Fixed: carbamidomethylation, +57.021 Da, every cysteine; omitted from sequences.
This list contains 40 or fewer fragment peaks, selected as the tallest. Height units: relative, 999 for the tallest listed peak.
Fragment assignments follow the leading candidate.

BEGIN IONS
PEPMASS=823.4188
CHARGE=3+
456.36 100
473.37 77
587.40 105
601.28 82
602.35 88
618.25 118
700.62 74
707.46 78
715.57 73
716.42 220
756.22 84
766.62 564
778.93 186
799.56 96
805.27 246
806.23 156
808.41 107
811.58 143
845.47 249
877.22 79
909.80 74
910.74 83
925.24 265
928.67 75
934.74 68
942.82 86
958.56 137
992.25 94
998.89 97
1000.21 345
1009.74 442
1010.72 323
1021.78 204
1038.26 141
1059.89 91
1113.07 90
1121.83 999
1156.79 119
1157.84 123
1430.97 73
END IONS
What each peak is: 456.36 is y4-NH3, 473.37 is y4, 602.35 is y5, 716.42 is y6, 756.22 is b13^2+, 845.47 is y7, 877.22 is b15^2+, 925.24 is b16-H2O^2+, 928.67 is b8, 942.82 is y16^2+, 958.56 is y8, 998.89 is b17^2+, 1000.21 is y17^2+, 1121.83 is y19^2+
Call: LIGWNQDTKPEDILENEINAR (90%)
Molecular formula: C107H170N30O37 | Error: +0.1 ppm | Bonds covered: 9 of 20 | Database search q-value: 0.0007 | Protein: ATP-dependent RecD2 DNA helicase (recD2, A0A0H3KGT6) | Protein positions: 424-444 | Measured neutral mass: 2467.235 Da | Order not shown by the fragments: G3-W4, Q6-T8, K9-I13, I18-R21

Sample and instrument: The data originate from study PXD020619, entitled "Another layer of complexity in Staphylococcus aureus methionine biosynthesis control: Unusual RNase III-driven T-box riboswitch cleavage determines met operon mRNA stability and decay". Material from Staphylococcus aureus subsp. aureus str. Newman was analysed. Conditions of this sample: strain: Newman; material: cells; medium: chemically defined medium without methionine; treatment: methionine addition after methionine deprivation; dose: 10 mM methionine. The digest was prepared with trypsin. The fragment scans are low resolution (about ±0.5 m/z).